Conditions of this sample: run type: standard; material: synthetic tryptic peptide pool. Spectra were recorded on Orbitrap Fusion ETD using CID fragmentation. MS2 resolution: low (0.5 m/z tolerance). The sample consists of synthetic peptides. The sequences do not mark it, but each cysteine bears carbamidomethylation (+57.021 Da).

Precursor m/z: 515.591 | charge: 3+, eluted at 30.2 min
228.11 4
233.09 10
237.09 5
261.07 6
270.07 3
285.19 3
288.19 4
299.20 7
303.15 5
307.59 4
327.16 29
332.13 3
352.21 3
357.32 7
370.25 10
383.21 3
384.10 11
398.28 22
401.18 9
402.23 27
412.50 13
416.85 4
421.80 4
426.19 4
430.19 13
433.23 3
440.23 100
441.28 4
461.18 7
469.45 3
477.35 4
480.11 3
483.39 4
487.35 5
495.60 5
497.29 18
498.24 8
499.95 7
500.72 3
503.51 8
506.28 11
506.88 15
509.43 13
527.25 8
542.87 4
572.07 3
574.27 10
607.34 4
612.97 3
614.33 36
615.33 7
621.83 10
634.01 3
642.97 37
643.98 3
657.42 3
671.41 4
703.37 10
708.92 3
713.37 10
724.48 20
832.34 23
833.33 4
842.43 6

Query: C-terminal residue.
That is lysine (K).

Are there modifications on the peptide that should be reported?
No modification to report.

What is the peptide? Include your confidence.
PYAELEEVSSHVGK (very strong)

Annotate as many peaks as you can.
303.15: y3 | 440.23: y4 | 527.25: y5 | 614.33: y6 | 713.37: y7 | 357.32: y7²⁺ | 842.43: y8 | 421.80: y8²⁺ | 542.87: y10²⁺ | 607.34: y11²⁺ | 642.97: y12²⁺ | 724.48: y13²⁺ | 261.07: b2 | 332.13: b3 | 461.18: b4 | 574.27: b5 | 703.37: b6 | 832.34: b7 | 621.83: b11²⁺ | 671.41: b12²⁺ | 285.19: y3-H2O | 233.09: a2 | 441.28: y4 isotope | 615.33: y6 isotope | 833.33: b7 isotope

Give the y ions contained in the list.
y3, y4, y5, y6, y7, y8, y10, y11, y12 and y13.

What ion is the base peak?
mz=440.23; ion=y4; description=the last 4 residues (HVGK), charge 1+

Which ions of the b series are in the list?
b2, b3, b4, b5, b6, b7, b11 and b12.